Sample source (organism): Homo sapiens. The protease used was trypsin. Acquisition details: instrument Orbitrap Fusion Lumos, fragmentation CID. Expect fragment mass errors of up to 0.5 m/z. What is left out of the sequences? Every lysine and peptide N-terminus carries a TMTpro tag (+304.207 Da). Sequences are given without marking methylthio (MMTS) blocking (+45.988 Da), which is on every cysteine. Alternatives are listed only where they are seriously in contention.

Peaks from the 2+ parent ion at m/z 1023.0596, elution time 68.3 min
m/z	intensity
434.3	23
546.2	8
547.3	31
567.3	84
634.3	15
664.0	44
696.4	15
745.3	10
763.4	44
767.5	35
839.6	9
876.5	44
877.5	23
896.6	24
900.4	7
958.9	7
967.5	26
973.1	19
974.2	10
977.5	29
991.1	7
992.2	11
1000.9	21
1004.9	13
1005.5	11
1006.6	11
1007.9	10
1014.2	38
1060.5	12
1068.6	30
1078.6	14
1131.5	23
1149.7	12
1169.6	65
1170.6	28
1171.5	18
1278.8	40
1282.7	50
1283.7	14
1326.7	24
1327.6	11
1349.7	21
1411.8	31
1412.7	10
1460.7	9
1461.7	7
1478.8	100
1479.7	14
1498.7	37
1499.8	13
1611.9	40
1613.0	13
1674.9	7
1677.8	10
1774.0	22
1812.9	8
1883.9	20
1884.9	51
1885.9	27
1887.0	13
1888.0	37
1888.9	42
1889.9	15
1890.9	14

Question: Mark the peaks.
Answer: y5+ at 567.3 | y6+ +E at 696.4 | y7+ +A at 767.5 | y8+ +E at 896.6 | y9+ +A at 967.5 | y10+ +T at 1068.6 | y11+ +T at 1169.6 | y12+ +I at 1282.7 | y13+ +E at 1411.8 | y14+ +S at 1498.7 | y15+ +L at 1611.9 | b1+ +E at 434.3 | b2+ +L at 547.3 | b3+ +S at 634.3 | b4+ +E at 763.4 | b5+ +I at 876.5 | b6+ +T at 977.5 | b7+ +T at 1078.6 | b8+ +A at 1149.7 | b9+ +E at 1278.8 | b10+ +A at 1349.7 | b11+ +E at 1478.8 | b13+ +PV at 1674.9 | b14+ +V at 1774.0 | b4-H2O+ at 745.3 | b7-H2O+ at 1060.5 | b8-H2O+ at 1131.5 | b11-H2O+ at 1460.7 | precursor-H2O++ at 1014.2 | b5+ M+1 at 877.5 | y11+ M+1 at 1170.6 | y12+ M+1 at 1283.7 | y13+ M+1 at 1412.7 | b11+ M+1 at 1479.7 | y14+ M+1 at 1499.8 | y15+ M+1 at 1613.0

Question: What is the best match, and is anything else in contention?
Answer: ELSEITTAEAEPVVPR (99%)